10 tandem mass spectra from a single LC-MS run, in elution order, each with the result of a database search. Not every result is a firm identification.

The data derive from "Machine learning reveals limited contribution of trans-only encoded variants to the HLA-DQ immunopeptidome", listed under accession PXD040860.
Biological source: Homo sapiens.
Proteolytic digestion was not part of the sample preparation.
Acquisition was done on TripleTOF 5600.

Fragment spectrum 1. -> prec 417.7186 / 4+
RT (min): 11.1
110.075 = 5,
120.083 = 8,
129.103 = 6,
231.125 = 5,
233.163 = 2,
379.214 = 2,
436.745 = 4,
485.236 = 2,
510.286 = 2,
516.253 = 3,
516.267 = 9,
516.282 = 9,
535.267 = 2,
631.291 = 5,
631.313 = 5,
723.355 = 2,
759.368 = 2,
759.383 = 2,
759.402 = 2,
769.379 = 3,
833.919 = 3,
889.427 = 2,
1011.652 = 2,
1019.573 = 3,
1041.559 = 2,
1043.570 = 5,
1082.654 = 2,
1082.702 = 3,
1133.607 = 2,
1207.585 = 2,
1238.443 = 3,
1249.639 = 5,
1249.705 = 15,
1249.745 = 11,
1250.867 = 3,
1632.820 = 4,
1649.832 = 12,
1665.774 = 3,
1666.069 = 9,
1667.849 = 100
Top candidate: (-17.03)-QKHGTNFLKDHRFG - 0.90
Modified residues: cyclisation to pyroglutamate on the N-terminus
Calculated monoisotopic mass: 1666.8328 Da
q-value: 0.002
Organism: Homo sapiens
Residues whose order the peaks leave open: Q1-T5, F13-G14
Labelled peaks:
1667.849,p
516.267,y(4)
120.083,imm. F
110.075,imm. H
631.291,y(5)
436.745,y(7)(2+)
1019.573,y(8)
759.383,y(6)
1133.607,y(9)
535.267,b(5)
723.355,b(12)(2+)
379.214,y(3)
510.286,y(8)(2+)

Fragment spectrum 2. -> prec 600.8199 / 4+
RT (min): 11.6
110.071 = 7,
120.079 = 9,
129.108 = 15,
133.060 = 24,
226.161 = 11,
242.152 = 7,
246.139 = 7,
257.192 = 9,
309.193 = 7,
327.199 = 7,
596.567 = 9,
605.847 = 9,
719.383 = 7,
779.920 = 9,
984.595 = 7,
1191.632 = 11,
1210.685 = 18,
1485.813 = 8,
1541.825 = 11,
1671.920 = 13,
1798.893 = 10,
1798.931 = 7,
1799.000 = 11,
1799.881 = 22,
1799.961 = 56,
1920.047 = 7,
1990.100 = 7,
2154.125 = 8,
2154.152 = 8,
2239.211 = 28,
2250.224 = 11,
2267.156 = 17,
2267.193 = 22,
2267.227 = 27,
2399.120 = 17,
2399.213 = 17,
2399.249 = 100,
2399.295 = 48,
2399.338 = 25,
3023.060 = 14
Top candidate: TPKIQVYSRHPAENGKSNFLN - 0.60; something else - 0.40
Labelled peaks:
133.060,y(1)
1210.685,b(10)
2250.224,b(20)-18
120.079,imm. F
605.847,b(10)(2+)
596.567,p-17(4+)
327.199,b(3)
110.071,imm. H
309.193,b(3)-18
246.139,y(2)
1990.100,b(18)-18

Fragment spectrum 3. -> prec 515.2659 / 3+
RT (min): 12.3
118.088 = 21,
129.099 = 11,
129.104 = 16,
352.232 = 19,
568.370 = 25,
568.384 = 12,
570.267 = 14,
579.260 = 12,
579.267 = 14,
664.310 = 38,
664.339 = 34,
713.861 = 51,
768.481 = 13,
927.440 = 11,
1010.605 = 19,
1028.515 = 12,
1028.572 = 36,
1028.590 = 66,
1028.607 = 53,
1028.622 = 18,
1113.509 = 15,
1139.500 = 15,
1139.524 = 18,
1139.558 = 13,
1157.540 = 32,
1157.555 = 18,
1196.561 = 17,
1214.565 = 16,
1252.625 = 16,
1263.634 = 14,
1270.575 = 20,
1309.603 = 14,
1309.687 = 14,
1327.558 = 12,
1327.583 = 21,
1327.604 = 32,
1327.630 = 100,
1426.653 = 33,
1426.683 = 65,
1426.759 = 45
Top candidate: AKM(+15.99)LGHSADETIGVV - 0.90
Modified residues: oxidation on M3
Calculated monoisotopic mass: 1542.7712 Da
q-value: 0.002
Organism: Homo sapiens
Residues whose order the peaks leave open: A1-D9, E10-T11
Labelled peaks:
1327.630,b(13)
1426.683,b(14)
713.861,b(14)(2+)
664.310,b(13)(2+)
1157.540,b(11)
118.088,y(1)
1270.575,b(12)
1139.524,b(11)-18
1252.625,b(12)-18
1309.603,b(13)-18
579.267,b(11)(2+)
570.267,b(11)-18(2+)
1263.634,b(13)-64
927.440,b(9)

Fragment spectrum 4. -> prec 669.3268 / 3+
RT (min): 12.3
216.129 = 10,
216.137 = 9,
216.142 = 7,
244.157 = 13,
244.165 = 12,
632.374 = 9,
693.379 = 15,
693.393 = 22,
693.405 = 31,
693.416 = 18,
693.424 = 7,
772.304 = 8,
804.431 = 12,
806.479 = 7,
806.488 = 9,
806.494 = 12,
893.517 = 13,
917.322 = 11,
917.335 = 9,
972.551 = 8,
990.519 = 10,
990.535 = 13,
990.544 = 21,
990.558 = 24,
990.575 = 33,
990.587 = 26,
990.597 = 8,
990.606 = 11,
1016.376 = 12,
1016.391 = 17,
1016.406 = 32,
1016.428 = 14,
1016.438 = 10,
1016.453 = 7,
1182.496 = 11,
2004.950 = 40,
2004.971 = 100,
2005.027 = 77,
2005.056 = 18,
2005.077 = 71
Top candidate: VPQENGM(+15.99)EDPSISFSKPK - 0.90
Modified residues: oxidation on M7
Calculated monoisotopic mass: 2004.9463 Da
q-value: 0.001
Organism: Homo sapiens
Residues whose order the peaks leave open: V1-D9, S13-K16, P17-K18
Labelled peaks:
1016.406,b(9)
990.558,y(9)
693.393,y(6)
893.517,y(8)
244.165,y(2)
1182.496,b(11)-18
972.551,y(9)-18
806.479,y(7)

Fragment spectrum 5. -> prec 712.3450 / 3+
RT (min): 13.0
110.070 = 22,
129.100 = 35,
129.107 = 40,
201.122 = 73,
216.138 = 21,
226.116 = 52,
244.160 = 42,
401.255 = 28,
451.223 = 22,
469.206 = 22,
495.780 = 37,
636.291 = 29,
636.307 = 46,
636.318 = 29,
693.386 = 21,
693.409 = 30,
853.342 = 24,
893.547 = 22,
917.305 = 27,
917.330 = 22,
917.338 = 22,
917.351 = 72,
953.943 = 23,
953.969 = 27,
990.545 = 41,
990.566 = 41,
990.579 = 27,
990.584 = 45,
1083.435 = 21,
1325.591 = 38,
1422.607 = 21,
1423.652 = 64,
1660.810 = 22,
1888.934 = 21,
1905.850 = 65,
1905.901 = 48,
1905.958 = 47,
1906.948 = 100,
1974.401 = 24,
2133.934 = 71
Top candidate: EVPQENGM(+15.99)EDPSISFSKPK - 0.60; something else - 0.40
Labelled peaks:
1906.948,y(17)
201.122,a(2)
244.160,y(2)
990.566,y(9)
495.780,y(9)(2+)
129.100,y(1)-18
636.291,y(17)(3+)
953.943,y(17)(2+)
469.206,PQEN internal
693.386,y(6)
1888.934,y(17)-18

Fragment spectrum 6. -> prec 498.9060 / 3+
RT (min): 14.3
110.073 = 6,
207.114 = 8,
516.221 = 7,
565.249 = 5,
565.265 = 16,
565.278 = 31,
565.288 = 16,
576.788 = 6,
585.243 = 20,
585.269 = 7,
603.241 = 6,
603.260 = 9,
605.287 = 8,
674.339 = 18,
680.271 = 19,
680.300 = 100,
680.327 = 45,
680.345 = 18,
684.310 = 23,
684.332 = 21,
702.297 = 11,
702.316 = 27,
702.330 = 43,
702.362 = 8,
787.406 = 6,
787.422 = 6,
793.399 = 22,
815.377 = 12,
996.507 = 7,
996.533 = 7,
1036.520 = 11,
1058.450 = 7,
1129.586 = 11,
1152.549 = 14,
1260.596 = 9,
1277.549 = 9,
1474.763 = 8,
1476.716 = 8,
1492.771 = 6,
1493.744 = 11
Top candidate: SFSHGSVIDGRFEG - 0.99
Modified residues: none
Calculated monoisotopic mass: 1493.6899 Da
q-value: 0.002
Organism: Homo sapiens
Residues whose order the peaks leave open: S1-F2, S3-H4, G10-G14
Labelled peaks:
680.300,y(6)
565.278,y(5)
702.316,b(7)
684.310,b(7)-18
793.399,y(7)
585.243,b(6)-18
815.377,b(8)
1036.520,y(10)
603.260,b(6)
1260.596,y(12)
207.114,a(2)
516.221,b(5)
110.073,imm. H
787.406,a(8)

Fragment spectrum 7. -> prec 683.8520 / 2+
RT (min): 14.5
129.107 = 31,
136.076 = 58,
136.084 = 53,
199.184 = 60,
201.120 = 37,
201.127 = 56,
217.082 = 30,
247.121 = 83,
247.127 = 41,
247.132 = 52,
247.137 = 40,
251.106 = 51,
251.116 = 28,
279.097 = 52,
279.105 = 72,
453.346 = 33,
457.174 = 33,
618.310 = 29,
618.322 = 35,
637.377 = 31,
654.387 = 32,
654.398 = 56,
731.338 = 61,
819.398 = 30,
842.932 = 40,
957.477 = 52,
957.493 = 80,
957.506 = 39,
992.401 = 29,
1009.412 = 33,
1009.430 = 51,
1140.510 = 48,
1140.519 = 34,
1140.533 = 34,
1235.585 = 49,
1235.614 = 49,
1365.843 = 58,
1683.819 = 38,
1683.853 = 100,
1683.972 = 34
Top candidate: LIKNNASTDYDL - 0.90
Modified residues: none
Calculated monoisotopic mass: 1365.6776 Da
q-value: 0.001
Organism: Homo sapiens
Residues whose order the peaks leave open: K3-A6, S7-D9
Labelled peaks:
199.184,a(2)
136.076,imm. Y
654.398,b(6)
1235.585,b(11)
247.127,y(2)
957.506,b(9)
1140.519,y(10)
637.377,b(6)-17
618.310,b(11)(2+)

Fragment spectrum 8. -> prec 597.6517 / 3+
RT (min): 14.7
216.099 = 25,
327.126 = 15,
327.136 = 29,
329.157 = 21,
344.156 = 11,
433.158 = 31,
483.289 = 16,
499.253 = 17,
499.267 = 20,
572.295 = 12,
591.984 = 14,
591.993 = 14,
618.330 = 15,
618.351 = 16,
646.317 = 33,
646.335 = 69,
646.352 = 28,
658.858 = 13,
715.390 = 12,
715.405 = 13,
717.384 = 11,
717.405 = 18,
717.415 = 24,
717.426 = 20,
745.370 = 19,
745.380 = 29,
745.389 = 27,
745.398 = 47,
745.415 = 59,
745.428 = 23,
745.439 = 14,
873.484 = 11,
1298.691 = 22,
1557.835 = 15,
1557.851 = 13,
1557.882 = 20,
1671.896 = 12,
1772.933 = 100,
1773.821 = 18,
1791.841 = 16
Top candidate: NAGDVAFVKDVTVLQNT - 0.90
Modified residues: none
Calculated monoisotopic mass: 1789.9210 Da
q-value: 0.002
Organism: Homo sapiens
Residues whose order the peaks leave open: N1-D4, V5-V13
Labelled peaks:
216.099,y(2)-18
1298.691,b(13)-18
717.405,y(13)(2+)
1557.835,b(15)
591.984,p-17(3+)
658.858,b(13)(2+)
715.390,b(14)(2+)
1671.896,b(16)
344.156,y(3)-18

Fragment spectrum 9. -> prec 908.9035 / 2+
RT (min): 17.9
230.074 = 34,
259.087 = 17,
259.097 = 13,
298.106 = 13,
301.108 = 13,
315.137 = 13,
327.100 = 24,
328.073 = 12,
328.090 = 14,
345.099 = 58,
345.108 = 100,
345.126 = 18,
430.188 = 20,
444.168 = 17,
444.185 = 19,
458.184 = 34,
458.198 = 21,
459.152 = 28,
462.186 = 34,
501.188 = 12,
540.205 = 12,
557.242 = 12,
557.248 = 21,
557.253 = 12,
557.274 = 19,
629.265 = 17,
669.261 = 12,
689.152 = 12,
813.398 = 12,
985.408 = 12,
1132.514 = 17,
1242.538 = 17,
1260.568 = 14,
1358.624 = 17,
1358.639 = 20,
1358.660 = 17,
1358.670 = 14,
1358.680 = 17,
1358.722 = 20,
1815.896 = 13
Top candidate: DNDIVQGAEDQGIQGEE - 0.99
Modified residues: none
Calculated monoisotopic mass: 1815.7759 Da
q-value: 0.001
Organism: Homo sapiens
Residues whose order the peaks leave open: D1-N2, G7-A8, E9-G12, Q14-E17
Labelled peaks:
345.108,b(3)
462.186,y(4)
230.074,b(2)
458.184,b(4)
327.100,b(3)-18
1242.538,b(12)
444.168,y(4)-18
1132.514,y(11)
1260.568,y(12)
259.097,y(2)-18
315.137,QGE internal
813.398,b(8)
328.073,b(3)-17
557.253,b(5)

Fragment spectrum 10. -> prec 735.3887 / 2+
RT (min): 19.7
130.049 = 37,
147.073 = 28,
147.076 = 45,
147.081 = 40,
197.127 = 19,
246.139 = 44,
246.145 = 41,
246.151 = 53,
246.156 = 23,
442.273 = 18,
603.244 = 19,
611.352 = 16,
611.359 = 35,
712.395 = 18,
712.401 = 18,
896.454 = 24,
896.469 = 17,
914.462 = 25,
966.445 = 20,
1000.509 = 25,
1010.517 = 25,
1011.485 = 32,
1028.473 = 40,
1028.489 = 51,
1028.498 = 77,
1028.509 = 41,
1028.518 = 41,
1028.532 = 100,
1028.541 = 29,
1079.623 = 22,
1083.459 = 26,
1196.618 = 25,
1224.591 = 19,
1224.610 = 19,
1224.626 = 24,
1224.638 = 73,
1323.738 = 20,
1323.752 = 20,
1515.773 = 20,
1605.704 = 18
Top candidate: AILQNATSDNPVVQ - 0.90
Modified residues: none
Calculated monoisotopic mass: 1468.7522 Da
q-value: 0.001
Organism: Homo sapiens
Residues whose order the peaks leave open: A1-A6, S8-D9, P11-V12
Labelled peaks:
1028.498,b(10)
147.076,y(1)
246.145,y(2)
130.049,y(1)-17
1011.485,b(10)-17
1000.509,a(10)
1196.618,a(12)
914.462,b(9)
1224.626,b(12)
896.454,b(9)-18
442.273,y(4)
712.401,b(7)
611.352,b(6)